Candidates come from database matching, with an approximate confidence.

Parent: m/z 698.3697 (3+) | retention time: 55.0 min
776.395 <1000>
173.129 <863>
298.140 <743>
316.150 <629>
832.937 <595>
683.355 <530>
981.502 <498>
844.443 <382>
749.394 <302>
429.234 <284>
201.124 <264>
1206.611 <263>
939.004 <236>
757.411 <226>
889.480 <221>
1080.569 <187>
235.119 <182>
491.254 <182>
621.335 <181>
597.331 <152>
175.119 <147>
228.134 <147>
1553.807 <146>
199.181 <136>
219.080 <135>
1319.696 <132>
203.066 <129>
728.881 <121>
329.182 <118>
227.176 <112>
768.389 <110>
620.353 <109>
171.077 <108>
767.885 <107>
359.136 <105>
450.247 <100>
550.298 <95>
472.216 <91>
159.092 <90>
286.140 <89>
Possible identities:
- DSLLLWGDIVHSHAVQFR	99%
Formula: C96H145N27O26
Monoisotopic mass: 2092.0854 Da
Backbone bonds with an ion: 13 of 17
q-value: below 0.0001
Protein match: MBL fold metallo-hydrolase (H16_B0067, Q0K551)
Residues: 264-281
Taxon: Cupriavidus necator
Order not fixed by the main ion series: D1-S2, G7-D8, A14-V15, Q16-F17
Assigned peaks:
776.395 <1000> (y13++)
173.129 <863> (?)
298.140 <743> (b3-H2O)
316.150 <629> (b3)
832.937 <595> (y14++)
683.355 <530> (y12++)
981.502 <498> (y8)
844.443 <382> (y7)
749.394 <302> (?)
429.234 <284> (b4)
201.124 <264> (?)
1206.611 <263> (?)
939.004 <236> (?)
757.411 <226> (y6)
889.480 <221> (y15++)
1080.569 <187> (y9)
235.119 <182> (?)
491.254 <182> (y8++)
621.335 <181> (?)
597.331 <152> (y10++)
175.119 <147> (y1)
228.134 <147> (internal-VQ)
1553.807 <146> (?)
199.181 <136> (internal-LL-CO)
219.080 <135> (?)
1319.696 <132> (?)
203.066 <129> (b2)
728.881 <121> (?)
329.182 <118> (?)
227.176 <112> (internal-LL)
768.389 <110> (y13-NH3++ isotope)
620.353 <109> (y5)
171.077 <108> (?)
767.885 <107> (y13-NH3++)
359.136 <105> (internal-WGD)
450.247 <100> (y3)
550.298 <95> (?)
472.216 <91> (internal-LWGD)
159.092 <90> (imm. W)
286.140 <89> (internal-GDI)
Probably mixed in: TVQVIPHITNEIQAFVER, 3+, precursor 698.72. Ions: 201.124 is b2 | 329.182 is b3 | 550.298 is y4 | 621.335 is y5 | 749.394 is y6 | 1206.611 is y10 | 1319.696 is y11 | 1553.807 is y13

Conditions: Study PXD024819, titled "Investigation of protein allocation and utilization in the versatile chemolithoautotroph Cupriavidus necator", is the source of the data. The sample under study is from Cupriavidus necator H16. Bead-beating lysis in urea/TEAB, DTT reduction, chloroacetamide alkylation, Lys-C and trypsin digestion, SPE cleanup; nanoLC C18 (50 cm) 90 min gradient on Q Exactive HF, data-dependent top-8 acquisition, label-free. enzyme=trypsin. The instrument in this experiment was Q Exactive HF; ions were fragmented by HCD.